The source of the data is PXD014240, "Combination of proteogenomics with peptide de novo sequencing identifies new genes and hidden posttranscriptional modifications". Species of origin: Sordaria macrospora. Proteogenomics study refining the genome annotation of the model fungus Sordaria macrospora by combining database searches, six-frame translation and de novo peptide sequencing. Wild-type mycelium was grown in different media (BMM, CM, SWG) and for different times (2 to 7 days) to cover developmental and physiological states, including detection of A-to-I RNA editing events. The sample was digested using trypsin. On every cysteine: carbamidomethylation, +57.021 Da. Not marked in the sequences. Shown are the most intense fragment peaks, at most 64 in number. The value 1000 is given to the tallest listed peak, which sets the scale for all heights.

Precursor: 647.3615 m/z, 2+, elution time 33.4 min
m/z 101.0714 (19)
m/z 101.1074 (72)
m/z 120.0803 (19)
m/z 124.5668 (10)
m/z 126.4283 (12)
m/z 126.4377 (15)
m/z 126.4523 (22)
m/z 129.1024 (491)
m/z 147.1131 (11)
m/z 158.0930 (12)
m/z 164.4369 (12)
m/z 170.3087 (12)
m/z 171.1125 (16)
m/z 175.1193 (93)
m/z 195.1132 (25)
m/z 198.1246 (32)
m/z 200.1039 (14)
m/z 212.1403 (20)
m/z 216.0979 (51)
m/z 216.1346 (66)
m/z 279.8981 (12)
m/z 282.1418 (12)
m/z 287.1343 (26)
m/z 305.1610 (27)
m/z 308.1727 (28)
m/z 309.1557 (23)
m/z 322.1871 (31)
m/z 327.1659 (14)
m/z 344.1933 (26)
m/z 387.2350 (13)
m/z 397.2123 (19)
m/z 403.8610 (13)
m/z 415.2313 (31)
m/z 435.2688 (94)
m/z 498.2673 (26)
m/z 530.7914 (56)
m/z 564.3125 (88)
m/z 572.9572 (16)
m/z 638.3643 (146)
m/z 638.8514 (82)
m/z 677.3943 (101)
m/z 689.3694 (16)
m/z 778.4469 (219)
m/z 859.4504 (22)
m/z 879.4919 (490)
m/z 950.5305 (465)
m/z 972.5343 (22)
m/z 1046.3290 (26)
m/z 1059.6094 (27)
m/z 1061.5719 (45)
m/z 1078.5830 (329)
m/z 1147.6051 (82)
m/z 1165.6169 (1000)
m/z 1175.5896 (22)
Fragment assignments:
175.1193  y1+
322.1871  y2+
435.2688  y3+
564.3125  y4+
677.3943  y5+
778.4469  y6+
879.4919  y7+
950.5305  y8+
1078.5830  y9+
1165.6169  y10+
216.1346  b2+
344.1933  b3+
415.2313  b4+
859.4504  b8+
972.5343  b9+
158.0930  y1-NH3+
305.1610  y2-NH3+
1061.5719  y9-NH3+
530.7914  y9-H2O++
1147.6051  y10-H2O+
198.1246  b2-H2O+
327.1659  b3-NH3+
397.2123  b4-H2O+
498.2673  b5-H2O+
101.1074  a1+
387.2350  a4+
638.3643  precursor-H2O++
638.8514  precursor-NH3++
200.1039  internal QA
216.0979  internal SQ
287.1343  internal SQA
101.0714  imm Q
120.0803  imm F
Peptide call: KSQATTLEIFR (prob. 0.99)
PTMs: none
Cleavages seen: 10 of 10
Source protein: Eukaryotic translation initiation factor 3 subunit B (PRT1, A0A8S9A3D2)
Observed mass: 1292.708 Da